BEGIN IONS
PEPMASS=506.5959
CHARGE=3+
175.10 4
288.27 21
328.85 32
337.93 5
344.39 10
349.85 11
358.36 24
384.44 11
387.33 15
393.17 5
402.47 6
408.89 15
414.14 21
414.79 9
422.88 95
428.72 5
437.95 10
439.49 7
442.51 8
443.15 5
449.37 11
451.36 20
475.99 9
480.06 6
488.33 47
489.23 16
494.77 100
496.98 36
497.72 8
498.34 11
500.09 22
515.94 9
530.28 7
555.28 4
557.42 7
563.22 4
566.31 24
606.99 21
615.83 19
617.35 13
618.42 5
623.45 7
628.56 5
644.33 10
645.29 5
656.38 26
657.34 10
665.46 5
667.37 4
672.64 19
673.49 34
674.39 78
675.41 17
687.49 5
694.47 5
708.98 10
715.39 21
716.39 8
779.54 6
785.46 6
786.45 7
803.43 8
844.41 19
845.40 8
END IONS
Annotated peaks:
| m/z | ion |
|---|---|
| 175.10 | y1 |
| 288.27 | y2 |
| 328.85 | y6-H2O 2+ |
| 337.93 | y6 2+ |
| 358.36 | b6 2+ |
| 387.33 | y3 |
| 402.47 | y7 2+ |
| 422.88 | b7 2+ |
| 437.95 | y8 2+ |
| 451.36 | b8 2+ |
| 488.33 | y4 |
| 489.23 | y4 M+1 |
| 494.77 | y9 2+ |
| 515.94 | b9 2+ |
| 530.28 | b4 |
| 566.31 | b10 2+ |
| 606.99 | b11-H2O 2+ or y11-H2O 2+ |
| 615.83 | b11 2+ or y11 2+ |
| 617.35 | y5 |
| 618.42 | y5 M+1 |
| 644.33 | b5 |
| 645.29 | b5 M+1 |
| 656.38 | y6-H2O |
| 657.34 | y6-H2O M+1 |
| 672.64 | b12 2+ |
| 674.39 | y6 |
| 675.41 | y6 M+1 |
| 715.39 | b6 |
| 716.39 | b6 M+1 |
| 785.46 | y7-H2O |
| 786.45 | y7-NH3 |
| 803.43 | y7 |
| 844.41 | b7 |
| 845.40 | b7 M+1 |
Best match: MRIENAEGETVLR [confident]
Precursor mass error: -0.6 ppm
Backbone bonds with an ion: 9 of 12
Observed mass: 1516.766 Da
Order not fixed by the main ion series: M1-E4

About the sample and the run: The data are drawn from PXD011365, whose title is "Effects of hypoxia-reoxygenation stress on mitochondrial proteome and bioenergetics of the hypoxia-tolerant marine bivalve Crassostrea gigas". The sample originates from Magallana gigas. Conditions of this sample: material: gill mitochondria; extract: phosphoprotein-enriched mitochondrial proteins. Proteins were proteolysed with trypsin. Fragment m/z values are accurate only to about 0.5.